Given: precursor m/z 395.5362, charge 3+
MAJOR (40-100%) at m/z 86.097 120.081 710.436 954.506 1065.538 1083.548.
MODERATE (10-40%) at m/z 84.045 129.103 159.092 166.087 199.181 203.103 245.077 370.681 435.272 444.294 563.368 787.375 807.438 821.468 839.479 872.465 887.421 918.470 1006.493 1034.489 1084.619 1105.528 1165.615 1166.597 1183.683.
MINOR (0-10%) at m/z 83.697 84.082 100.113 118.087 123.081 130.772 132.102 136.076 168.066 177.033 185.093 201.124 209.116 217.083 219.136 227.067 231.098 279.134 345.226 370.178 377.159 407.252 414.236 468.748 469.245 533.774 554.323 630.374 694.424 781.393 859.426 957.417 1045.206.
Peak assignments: {"166.09": "y1", "435.27": "y3", "563.37": "y4", "710.44": "y5", "839.48": "y6", "954.51": "y7", "1083.55": "y8", "231.10": "b2", "821.47": "y6-H2O", "468.75": "y7-H2O²⁺", "469.25": "y7-NH3²⁺", "1065.54": "y8-H2O", "203.10": "a2", "217.08": "ED-CO internal", "227.07": "ED-H2O internal", "245.08": "ED internal", "84.05": "imm E-H2O", "84.08": "imm K-NH3", "86.10": "imm L/I", "120.08": "imm F"}
Match: TEDEFKRLF (99%)
PTMs: none
Theoretical neutral mass: 1183.5873 Da
Matched intensity: 63%
Bonds covered: 7 of 8
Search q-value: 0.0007
Species: Homo sapiens
Precursor neutral mass: 1183.587 Da
Residues whose order the peaks leave open: R7-L8

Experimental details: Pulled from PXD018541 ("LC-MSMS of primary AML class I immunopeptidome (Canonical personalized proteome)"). The sample material stems from Homo sapiens. Conditions of this sample: material: xenograft tumor from NSG mouse; clinical group: acute myeloid leukemia; extract: MHC class I peptides. The peptides under study were measured in the absence of a protease digestion step. The peptides were measured on Q Exactive HF.